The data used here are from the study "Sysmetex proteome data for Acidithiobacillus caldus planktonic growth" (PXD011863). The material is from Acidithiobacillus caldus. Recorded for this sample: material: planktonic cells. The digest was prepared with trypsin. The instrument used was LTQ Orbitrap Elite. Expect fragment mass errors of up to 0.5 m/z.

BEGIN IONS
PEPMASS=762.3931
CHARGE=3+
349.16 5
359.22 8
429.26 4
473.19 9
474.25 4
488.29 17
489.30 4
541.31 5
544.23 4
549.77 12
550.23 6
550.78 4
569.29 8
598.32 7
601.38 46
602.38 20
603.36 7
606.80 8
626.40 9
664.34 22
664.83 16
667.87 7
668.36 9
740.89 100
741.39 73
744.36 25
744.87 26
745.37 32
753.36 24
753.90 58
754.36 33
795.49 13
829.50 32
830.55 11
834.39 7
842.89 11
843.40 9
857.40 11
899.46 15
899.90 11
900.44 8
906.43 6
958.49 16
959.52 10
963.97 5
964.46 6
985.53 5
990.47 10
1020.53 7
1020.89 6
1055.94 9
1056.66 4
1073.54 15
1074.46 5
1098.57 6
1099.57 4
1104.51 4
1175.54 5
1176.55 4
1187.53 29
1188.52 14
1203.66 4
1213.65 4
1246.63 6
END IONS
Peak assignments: {"y3 +LAR": 359.22, "y4 +E": 488.29, "y5 +L": 601.38, "y7 +DI": 829.50, "y8 +E": 958.49, "y9 +D": 1073.54, "y10 +N": 1187.53, "b8": 857.40, "b8²⁺": 429.26, "b9 +Q": 985.53, "b10 +L": 1098.57, "b10²⁺": 549.77, "b11²⁺ +N": 606.80, "b12²⁺ +D": 664.34, "b15²⁺ +EDI": 842.89, "b16²⁺ +L": 899.46, "b17²⁺ +E": 963.97, "b18²⁺ +L": 1020.53, "b19²⁺ +A": 1055.94, "y4+i": 489.30, "y5+i": 602.38, "y7+i": 830.55, "y8+i": 959.52, "y9+i": 1074.46, "b10+i": 1099.57, "y10+i": 1188.52}
Likeliest peptide: AGKKEDLDQLNDEDILELAR - 0.99
Formula: C96H161N27O37
Theoretical neutral mass: 2284.1547 Da
Precursor error: +1.2 ppm
Intensity explained: 37%
Cleavages seen: 11 of 19
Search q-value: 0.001
Neutral mass: 2284.157 Da